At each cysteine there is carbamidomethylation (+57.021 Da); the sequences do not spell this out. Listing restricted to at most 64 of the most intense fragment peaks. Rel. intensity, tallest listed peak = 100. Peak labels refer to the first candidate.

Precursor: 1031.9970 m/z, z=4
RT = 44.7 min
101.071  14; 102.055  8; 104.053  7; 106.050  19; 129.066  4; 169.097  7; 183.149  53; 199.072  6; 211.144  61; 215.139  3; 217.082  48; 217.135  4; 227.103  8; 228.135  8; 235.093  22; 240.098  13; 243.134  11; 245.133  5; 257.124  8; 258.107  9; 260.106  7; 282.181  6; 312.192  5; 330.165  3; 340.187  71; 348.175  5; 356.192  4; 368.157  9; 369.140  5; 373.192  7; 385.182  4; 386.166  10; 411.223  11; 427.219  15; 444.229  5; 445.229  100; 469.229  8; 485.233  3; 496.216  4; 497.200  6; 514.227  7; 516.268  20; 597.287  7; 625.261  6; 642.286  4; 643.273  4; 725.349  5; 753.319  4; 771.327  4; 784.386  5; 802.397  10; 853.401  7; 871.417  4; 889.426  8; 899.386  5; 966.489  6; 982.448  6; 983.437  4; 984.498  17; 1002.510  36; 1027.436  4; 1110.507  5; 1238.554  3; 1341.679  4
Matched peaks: 101.071 Q immonium, 102.055 a1, 104.053 M immonium, 106.050 y1, 169.097 internal-AP, 183.149 internal-LP-CO, 199.072 b2-H2O, 211.144 internal-LP, 215.139 internal-TL, 217.082 b2, 217.135 internal-ML-CO, 227.103 internal-PE, 228.135 internal-QV, 235.093 y2, 240.098 internal-EQ-H2O, 243.134 internal-EL, 245.133 internal-ML, 257.124 internal-QQ, 258.107 internal-EQ, 260.106 internal-QM, 282.181 internal-LAP, 330.165 y3-H2O, 340.187 internal-LPE, 348.175 y3, 356.192 internal-QVQ, 368.157 internal-EQQ-H2O, 373.192 internal-QML, 385.182 internal-QQQ, 386.166 internal-EQQ, 411.223 internal-APLE, 427.219 y4-H2O, 444.229 internal-QMLA, 445.229 y4, 469.229 internal-PELE, 485.233 internal-QEQV, 514.227 internal-EQQQ, 516.268 y5, 597.287 internal-PELEQ, 725.349 internal-PELEQQ, 784.386 b7-H2O, 802.397 b7, 871.417 b8-H2O, 889.426 b8, 984.498 b9-H2O, 1002.510 b9, 1341.679 b12
Rank 1: ESQDKTLSLPELEQQQEQQQEQQQEQVQMLAPLES
Probability: 90%
PTMs: none; Elemental formula: C171H278N48O68S; Monoisotopic mass: 4123.9492 Da; Explained intensity: 89%; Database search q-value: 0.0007; Taxon: Homo sapiens

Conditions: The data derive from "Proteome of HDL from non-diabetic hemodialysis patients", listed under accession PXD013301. Organism of origin: Homo sapiens. Sample details: material: HDL from plasma; clinical group: hemodialysis, non-diabetic. The proteins were cleaved with trypsin. Instrument: Q Exactive.